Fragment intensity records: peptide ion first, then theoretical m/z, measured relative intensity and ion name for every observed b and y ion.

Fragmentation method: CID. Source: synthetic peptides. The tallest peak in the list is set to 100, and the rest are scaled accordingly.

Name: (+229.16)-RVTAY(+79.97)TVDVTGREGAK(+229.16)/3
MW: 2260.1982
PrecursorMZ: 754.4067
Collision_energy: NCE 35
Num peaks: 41
293.697 3 b3²⁺
317.192 1 y4²⁺
329.216 2 b4²⁺
376.276 16 y1
386.271 17 b1
423.753 5 y6²⁺
447.313 7 y2
450.731 2 b5²⁺
474.277 5 y7²⁺
485.340 7 b2
501.255 2 b6²⁺
504.334 13 y3
523.811 100 y8²⁺
550.789 6 b7²⁺
581.325 6 y9²⁺
586.387 3 b3
608.302 11 b8²⁺
630.859 10 y10²⁺
633.377 13 y4
657.424 3 b4
657.836 6 b9²⁺
681.383 7 y11²⁺
708.360 5 b10²⁺
736.871 39 b11²⁺
789.478 6 y5
802.898 8 y12²⁺
814.922 6 b12²⁺
838.416 9 y13²⁺
846.500 8 y6
879.443 7 b13²⁺
888.940 34 y14²⁺
900.454 6 b5
938.474 25 y15²⁺
943.472 8 b15²⁺
947.547 3 y7
1001.502 1 b6
1046.616 4 y8
1100.570 4 b7
1215.597 24 b8
1260.711 3 y10
1314.666 3 b9

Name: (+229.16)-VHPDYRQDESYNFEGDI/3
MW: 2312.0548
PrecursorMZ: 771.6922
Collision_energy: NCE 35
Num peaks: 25
329.239 4 b1
339.692 2 b4²⁺
433.193 6 y4
466.298 10 b2
499.274 4 b6²⁺
563.350 10 b3
580.261 14 y5
620.817 16 b8²⁺
678.377 14 b4
685.339 31 b9²⁺
694.304 14 y6
728.855 57 b10²⁺
736.818 14 y12²⁺
810.386 53 b11²⁺
841.441 4 b5
857.368 6 y7
867.408 100 b12²⁺
924.390 18 y15²⁺
940.942 96 b13²⁺
944.400 6 y8
997.542 4 b6
1005.463 80 b14²⁺
1033.974 43 b15²⁺
1073.442 2 y9
1091.487 71 b16²⁺

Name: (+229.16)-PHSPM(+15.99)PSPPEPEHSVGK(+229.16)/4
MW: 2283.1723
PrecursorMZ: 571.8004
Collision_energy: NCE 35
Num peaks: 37
276.161 2 b3²⁺
310.202 5 y4²⁺
324.687 4 b4²⁺
376.276 3 y1
378.732 5 y5²⁺
398.205 51 b5²⁺
433.297 13 y2
435.905 17 y10³⁺
446.731 2 b6²⁺
464.282 6 b2
464.916 2 y11³⁺
490.247 22 b7²⁺
491.780 17 y7²⁺
497.266 4 y12³⁺
532.366 9 y3
538.773 2 b8²⁺
546.278 6 y13³⁺
551.314 30 b3
556.301 32 y8²⁺
578.629 10 y14³⁺
584.945 8 b14³⁺
587.300 1 b9²⁺
604.827 8 y9²⁺
607.640 6 y15³⁺
617.968 3 b15³⁺
619.398 12 y4
636.975 1 b16³⁺
648.367 2 b4
651.821 12 b10²⁺
653.354 100 y10²⁺
696.870 3 y11²⁺
745.396 64 y12²⁺
756.457 4 y5
764.869 8 b12²⁺
795.402 9 b5
979.487 3 b7
982.552 2 y7

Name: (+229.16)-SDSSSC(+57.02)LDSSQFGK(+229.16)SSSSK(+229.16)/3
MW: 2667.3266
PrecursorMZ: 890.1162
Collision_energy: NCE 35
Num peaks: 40
317.202 2 b1
376.276 7 y1
432.229 23 b2
463.308 6 y2
519.261 4 b3
541.335 6 y6²⁺
550.340 5 y3
569.845 8 y7²⁺
606.293 4 b4
637.372 12 y4
643.379 21 y8²⁺
693.325 6 b5
707.409 10 y9²⁺
724.404 20 y5
750.925 8 y10²⁺
794.441 100 y11²⁺
851.954 19 y12²⁺
853.356 34 b6
908.496 7 y13²⁺
966.440 7 b7
972.972 14 b14²⁺
988.512 3 y14²⁺
1016.488 7 b15²⁺
1032.028 9 y15²⁺
1060.004 4 b16²⁺
1075.544 5 y16²⁺
1081.662 69 y6
1103.520 4 b17²⁺
1119.060 32 y17²⁺
1138.683 15 y7
1147.036 9 b18²⁺
1168.499 5 b9
1176.573 9 y18²⁺
1255.531 24 b10
1285.752 7 y8
1383.590 4 b11
1413.810 3 y9
1500.842 2 y10
1530.658 4 b12
1587.874 4 y11

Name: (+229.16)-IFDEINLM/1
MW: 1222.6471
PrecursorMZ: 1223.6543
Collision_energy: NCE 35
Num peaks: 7
343.254 1 b1
490.323 6 b2
605.350 55 b3
734.392 49 b4
847.476 44 b5
961.519 84 b6
1074.603 100 b7

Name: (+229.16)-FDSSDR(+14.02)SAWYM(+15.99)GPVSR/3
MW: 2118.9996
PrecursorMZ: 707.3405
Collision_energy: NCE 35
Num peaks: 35
262.151 3 y2
361.219 1 y3
377.239 9 b1
413.200 4 y7²⁺
458.272 7 y4
476.240 15 b6²⁺
492.266 59 b2
506.239 4 y8²⁺
515.294 19 y5
519.756 6 b7²⁺
541.758 12 y9²⁺
555.275 8 b8²⁺
579.298 10 b3
585.274 10 y10²⁺
648.315 21 b9²⁺
662.329 32 y6
666.330 15 b4
670.332 100 y11²⁺
727.846 7 y12²⁺
729.846 17 b10²⁺
771.362 12 y13²⁺
781.357 66 b5
803.364 19 b11²⁺
814.878 78 y14²⁺
825.392 22 y7
831.875 24 b12²⁺
872.391 19 y15²⁺
880.401 3 b13²⁺
929.935 20 b14²⁺
951.473 21 b6
973.451 32 b15²⁺
1011.472 7 y8
1082.509 7 y9
1109.542 2 b8
1169.541 9 y10

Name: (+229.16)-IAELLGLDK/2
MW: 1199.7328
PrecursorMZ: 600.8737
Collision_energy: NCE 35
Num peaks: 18
262.140 36 y2
273.168 1 y5²⁺
329.710 2 y6²⁺
343.254 19 b1
375.224 12 y3
414.291 10 b2
429.750 1 y8²⁺
432.245 37 y4
543.334 53 b3
545.329 27 y5
656.418 70 b4
658.413 26 y6
769.502 72 b5
787.456 6 y7
826.524 100 b6
858.493 14 y8
939.608 56 b7
1054.635 63 b8

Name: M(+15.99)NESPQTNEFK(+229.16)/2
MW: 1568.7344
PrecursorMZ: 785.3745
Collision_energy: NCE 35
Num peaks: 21
262.086 8 b2
376.276 21 y1
391.128 11 b3
478.160 21 b4
523.344 29 y2
546.798 23 y7²⁺
590.314 12 y8²⁺
652.387 16 y3
654.835 3 y9²⁺
703.272 13 b6
711.857 1 y10²⁺
766.430 20 y4
804.319 3 b7
867.477 36 y5
918.362 5 b8
995.536 5 y6
1047.405 5 b9
1092.589 100 y7
1179.621 37 y8
1194.473 6 b10
1308.663 5 y9

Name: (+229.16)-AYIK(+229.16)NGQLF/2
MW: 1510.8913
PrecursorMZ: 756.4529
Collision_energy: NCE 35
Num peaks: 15
301.207 6 b1
464.250 10 y4
468.279 8 y6²⁺
524.831 7 b5²⁺
553.342 11 b6²⁺
577.355 8 b3
578.293 2 y5
617.371 95 b7²⁺
673.913 100 b8²⁺
934.613 4 b4
935.551 13 y6
1048.656 8 b5
1105.677 2 b6
1211.699 10 y8
1233.736 1 b7

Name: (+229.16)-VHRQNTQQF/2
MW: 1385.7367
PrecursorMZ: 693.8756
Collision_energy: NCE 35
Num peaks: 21
294.145 4 y2
329.239 15 b1
375.732 3 b4²⁺
422.203 1 y3
432.754 4 b5²⁺
461.230 2 y7²⁺
466.298 9 b2
483.278 6 b6²⁺
523.251 3 y4
529.760 8 y8²⁺
547.307 33 b7²⁺
611.336 100 b8²⁺
622.399 9 b3
637.294 2 y5
750.457 3 b4
765.353 2 y6
864.500 3 b5
921.454 9 y7
965.548 1 b6
1058.513 30 y8
1093.606 7 b7

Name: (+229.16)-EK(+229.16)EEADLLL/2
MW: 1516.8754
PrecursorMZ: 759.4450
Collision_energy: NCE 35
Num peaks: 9
359.213 1 b1
487.782 6 b4²⁺
523.300 3 b5²⁺
580.342 5 y8²⁺
580.814 100 b6²⁺
637.356 61 b7²⁺
693.898 75 b8²⁺
1160.620 2 b6
1273.704 2 b7